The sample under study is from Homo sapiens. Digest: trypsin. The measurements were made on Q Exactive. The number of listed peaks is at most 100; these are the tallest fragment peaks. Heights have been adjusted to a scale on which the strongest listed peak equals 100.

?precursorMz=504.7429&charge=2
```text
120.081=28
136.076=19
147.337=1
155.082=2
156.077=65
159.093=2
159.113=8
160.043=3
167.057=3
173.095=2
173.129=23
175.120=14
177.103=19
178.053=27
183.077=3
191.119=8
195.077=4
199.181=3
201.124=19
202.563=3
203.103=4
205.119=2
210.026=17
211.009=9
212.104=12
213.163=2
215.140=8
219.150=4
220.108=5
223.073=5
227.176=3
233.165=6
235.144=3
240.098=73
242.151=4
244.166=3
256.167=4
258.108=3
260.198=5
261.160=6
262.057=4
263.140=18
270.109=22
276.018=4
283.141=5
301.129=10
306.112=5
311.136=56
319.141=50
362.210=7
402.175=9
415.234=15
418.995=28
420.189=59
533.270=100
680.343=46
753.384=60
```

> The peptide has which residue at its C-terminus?
H, that is, histidine.

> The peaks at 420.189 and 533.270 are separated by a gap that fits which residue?
The gap equals 113.081 and corresponds to leucine or isoleucine (L/I), which has a residue mass of 113.084.

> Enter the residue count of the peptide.
8 residues.

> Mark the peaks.
120.081 (F immonium); 136.076 (Y immonium); 156.077 (y1); 215.140 (internal-LT); 233.165 (internal-FL-CO); 240.098 (b2-H2O); 258.108 (b2); 261.160 (internal-FL); 301.129 (y2-H2O); 311.136 (b3-H2O); 319.141 (y2); 362.210 (internal-FLT); 402.175 (y3-H2O); 420.189 (y3); 533.270 (y4); 680.343 (y5)

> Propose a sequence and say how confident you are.
- EQAFLTYH - secure, 99%

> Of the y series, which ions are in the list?
y1, y2, y3, y4 and y5.

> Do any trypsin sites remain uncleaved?
No, none.

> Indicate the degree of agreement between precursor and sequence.
The computed m/z is 504.7429; the error is therefore 0.0 ppm.

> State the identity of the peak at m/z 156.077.
m/z 156.077 is identified as y1, representing the last residue (H), charge 1+.